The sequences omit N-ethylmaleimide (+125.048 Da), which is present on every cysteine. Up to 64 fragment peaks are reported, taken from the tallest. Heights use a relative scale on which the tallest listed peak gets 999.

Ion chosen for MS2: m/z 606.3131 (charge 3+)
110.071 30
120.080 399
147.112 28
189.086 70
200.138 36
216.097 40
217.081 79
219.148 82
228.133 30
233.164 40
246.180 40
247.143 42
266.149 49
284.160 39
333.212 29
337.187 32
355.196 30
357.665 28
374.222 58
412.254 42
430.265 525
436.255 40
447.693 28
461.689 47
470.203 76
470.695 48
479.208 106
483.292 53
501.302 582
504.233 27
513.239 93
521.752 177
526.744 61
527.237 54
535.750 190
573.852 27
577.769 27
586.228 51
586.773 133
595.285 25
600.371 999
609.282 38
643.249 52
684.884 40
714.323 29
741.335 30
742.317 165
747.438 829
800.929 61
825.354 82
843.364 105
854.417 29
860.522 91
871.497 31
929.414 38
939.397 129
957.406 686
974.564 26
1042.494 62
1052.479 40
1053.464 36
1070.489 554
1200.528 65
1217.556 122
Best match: SETMHGVTNLFVAPSVK
Reliability: high
Mass error: -0.8 ppm
Explained intensity: 90%
Bond coverage: 14 of 16
Order taken from the database: S1-E2, T3-M4
Identified fragments: 110.071 Imm-H | 120.080 Imm-F | 147.112 y1 | 189.086 a2 | 200.138 internal NL-CO | 216.097 internal TN | 217.081 b2 | 219.148 internal FV-CO | 228.133 internal NL | 246.180 y2 | 247.143 internal FV | 266.149 internal PSV-H2O | 284.160 internal PSV | 333.212 y3 | 355.196 internal VAPS | 374.222 y7++ | 412.254 y4-H2O | 430.265 y4 | 470.203 b9-H2O++ | 470.695 b9-NH3++ | 479.208 b9++ | 483.292 y5-H2O | 501.302 y5 | 526.744 b10-H2O++ | 527.237 b10-NH3++ | 535.750 b10++ | 586.228 b5 | 600.371 y6 | 609.282 b11++ | 643.249 b6 | 684.884 y13++ | 714.323 a7 | 742.317 b7 | 747.438 y7 | 800.929 y15++ | 825.354 b8-H2O | 843.364 b8 | 860.522 y8 | 929.414 a9 | 939.397 b9-H2O | 957.406 b9 | 974.564 y9 | 1042.494 a10 | 1052.479 b10-H2O | 1053.464 b10-NH3 | 1070.489 b10 | 1200.528 b11-NH3 | 1217.556 b11

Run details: Organisms in this study: Yarrowia lipolytica and Rhodotorula toruloides. Recorded for this sample: strain: IFO0880; material: cells; method: label-free data-dependent acquisition, Orbitrap Fusion Lumos. The enzyme used for digestion was trypsin. Which fragmentation method? HCD.